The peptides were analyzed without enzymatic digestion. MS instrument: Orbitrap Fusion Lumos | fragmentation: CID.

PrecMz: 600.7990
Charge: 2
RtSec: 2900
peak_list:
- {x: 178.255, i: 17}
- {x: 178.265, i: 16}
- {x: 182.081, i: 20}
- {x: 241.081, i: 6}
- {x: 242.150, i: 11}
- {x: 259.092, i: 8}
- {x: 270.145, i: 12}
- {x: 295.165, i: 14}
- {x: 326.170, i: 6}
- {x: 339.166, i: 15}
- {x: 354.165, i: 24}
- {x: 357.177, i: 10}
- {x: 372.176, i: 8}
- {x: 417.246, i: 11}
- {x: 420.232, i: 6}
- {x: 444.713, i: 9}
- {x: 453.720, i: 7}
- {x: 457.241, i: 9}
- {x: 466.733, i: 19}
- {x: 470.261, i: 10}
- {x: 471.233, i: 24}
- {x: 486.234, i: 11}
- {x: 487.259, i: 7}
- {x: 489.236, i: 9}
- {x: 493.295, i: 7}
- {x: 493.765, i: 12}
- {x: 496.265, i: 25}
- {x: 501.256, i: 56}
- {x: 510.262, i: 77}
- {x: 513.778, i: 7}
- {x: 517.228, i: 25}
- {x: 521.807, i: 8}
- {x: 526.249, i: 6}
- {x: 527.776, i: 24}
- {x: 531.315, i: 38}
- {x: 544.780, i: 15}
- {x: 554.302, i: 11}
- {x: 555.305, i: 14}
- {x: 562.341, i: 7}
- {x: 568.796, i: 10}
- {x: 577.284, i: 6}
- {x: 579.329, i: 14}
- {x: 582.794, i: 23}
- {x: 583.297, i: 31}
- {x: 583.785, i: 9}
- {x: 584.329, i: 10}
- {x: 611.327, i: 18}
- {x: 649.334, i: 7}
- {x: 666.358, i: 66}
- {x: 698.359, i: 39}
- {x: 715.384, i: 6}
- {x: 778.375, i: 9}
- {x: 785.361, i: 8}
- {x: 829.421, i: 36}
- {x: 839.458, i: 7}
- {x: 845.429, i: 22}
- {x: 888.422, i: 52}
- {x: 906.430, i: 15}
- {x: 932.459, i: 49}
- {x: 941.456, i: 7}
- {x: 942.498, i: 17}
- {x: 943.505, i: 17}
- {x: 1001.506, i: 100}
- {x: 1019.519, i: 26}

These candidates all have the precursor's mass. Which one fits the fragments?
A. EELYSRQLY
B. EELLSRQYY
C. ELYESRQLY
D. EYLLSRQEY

Option A: EELYSRQLY. Per candidate, the matched b and y ions number 13 for A, 7 for B, 9 for C and 3 for D.

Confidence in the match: secure, 99%
Annotated peaks:
182.08	y1
241.08	b2-H2O
242.15	int QL
259.09	b2
295.17	y2
354.17	b3-H2O
372.18	b3
444.71	b7-H2O 2+
453.72	b7 2+
501.26	b8-H2O 2+
510.26	b8 2+
517.23	b4-H2O
579.33	y4
649.33	y5-NH3
666.36	y5
778.38	b6
829.42	y6
888.42	b7-H2O
906.43	b7
942.50	y7
943.51	y7 M+1
1001.51	b8-H2O
1019.52	b8